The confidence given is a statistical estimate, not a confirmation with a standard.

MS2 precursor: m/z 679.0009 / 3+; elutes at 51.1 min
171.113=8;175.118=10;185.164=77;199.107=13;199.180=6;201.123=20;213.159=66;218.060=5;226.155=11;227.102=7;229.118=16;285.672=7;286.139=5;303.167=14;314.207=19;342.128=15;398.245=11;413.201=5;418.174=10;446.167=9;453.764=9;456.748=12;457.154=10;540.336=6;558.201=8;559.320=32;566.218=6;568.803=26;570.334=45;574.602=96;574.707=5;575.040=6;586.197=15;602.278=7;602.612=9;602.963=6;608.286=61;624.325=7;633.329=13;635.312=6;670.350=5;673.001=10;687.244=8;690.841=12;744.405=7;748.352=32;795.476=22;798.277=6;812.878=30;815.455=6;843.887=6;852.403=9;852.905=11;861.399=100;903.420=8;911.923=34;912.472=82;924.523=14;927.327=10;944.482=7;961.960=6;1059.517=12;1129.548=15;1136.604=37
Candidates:
1. LVTPEDDEPDEPKPVAQR (high)
Modifications: none
Theoretical neutral mass: 2033.9906 Da
Mass error: -4.8 ppm
Intensity explained: 71%
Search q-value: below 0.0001
Neutral mass: 2033.981 Da
Fragment annotation:
171.113=8 int. VA;175.118=10 y1;185.164=77 a2;199.107=13 int. TP;199.180=6 ?;201.123=20 int. VT;213.159=66 b2;218.060=5 ?;226.155=11 int. PK;227.102=7 int. PE;229.118=16 ?;285.672=7 y5(2+);286.139=5 ?;303.167=14 ?;314.207=19 b3;342.128=15 int. PED;398.245=11 y7(2+);413.201=5 ?;418.174=10 ?;446.167=9 ?;453.764=9 y8-H2O(2+);456.748=12 ?;457.154=10 int. PEDD;540.336=6 ?;558.201=8 ?;559.320=32 ?;566.218=6 ?;568.803=26 y10(2+);570.334=45 y5;574.602=96 y15(3+);574.707=5 ?;575.040=6 ?;586.197=15 int. PEDDE;602.278=7 ?;602.612=9 ?;602.963=6 ?;608.286=61 y16(3+);624.325=7 y11-H2O(2+);633.329=13 y11(2+);635.312=6 ?;670.350=5 ?;673.001=10 p-H2O(3+);687.244=8 ?;690.841=12 y12(2+);744.405=7 ?;748.352=32 y13(2+);795.476=22 y7;798.277=6 ?;812.878=30 y14(2+);815.455=6 ?;843.887=6 ?;852.403=9 y15-H2O(2+);852.905=11 y15-H2O(2+) isotope;861.399=100 y15(2+);903.420=8 y16-NH3(2+);911.923=34 y16(2+);912.472=82 ?;924.523=14 y8;927.327=10 ?;944.482=7 ?;961.960=6 ?;1059.517=12 ?;1129.548=15 ?;1136.604=37 y10
Looks chimeric with: VEGC[Carbamidomethyl]PAGQPPFAK [z=2] - b2 229.118, b3 286.139, b4 446.167, y5 559.320, y7 744.405, y11 1129.548

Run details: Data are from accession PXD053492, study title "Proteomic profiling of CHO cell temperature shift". organism=Cricetulus griseus. The sample: strain: CHO-K1 (monoclonal antibody producing); material: cells; medium: SFM-II; treatment: temperature shift to 31 °C. Digestion was done with trypsin. Acquisition details: instrument Orbitrap Eclipse, fragmentation HCD.